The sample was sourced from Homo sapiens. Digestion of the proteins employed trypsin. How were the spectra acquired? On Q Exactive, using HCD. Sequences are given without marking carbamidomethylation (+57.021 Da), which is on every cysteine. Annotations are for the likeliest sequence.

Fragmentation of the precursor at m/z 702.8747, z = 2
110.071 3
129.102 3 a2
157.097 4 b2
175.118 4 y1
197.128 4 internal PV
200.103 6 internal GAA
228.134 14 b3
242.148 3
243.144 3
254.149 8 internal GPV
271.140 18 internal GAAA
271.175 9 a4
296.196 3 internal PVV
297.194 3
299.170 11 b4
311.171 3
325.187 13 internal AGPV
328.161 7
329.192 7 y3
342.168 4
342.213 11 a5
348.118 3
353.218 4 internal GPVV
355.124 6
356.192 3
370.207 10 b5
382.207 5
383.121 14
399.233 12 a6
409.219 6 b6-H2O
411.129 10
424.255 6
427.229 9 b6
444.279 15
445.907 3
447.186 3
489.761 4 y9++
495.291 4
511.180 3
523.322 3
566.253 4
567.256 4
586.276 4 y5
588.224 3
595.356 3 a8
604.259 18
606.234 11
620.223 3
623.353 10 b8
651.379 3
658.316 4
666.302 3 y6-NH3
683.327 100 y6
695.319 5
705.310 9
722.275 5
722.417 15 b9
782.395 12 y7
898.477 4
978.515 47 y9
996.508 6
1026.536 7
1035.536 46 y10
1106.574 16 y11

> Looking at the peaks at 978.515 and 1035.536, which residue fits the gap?
Taking the difference yields 57.021, in agreement with glycine (G), residue mass 57.021.

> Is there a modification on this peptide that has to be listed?
Modifications to report: none.

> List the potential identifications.
VGAAAGPVVPPCPGR (99%)

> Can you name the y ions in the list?
y1, y3, y5, y6, y7, y9, y10 and y11.

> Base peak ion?
The m/z 683.327 peak is y6, meaning the last 6 residues (PPCPGR), charge 1+.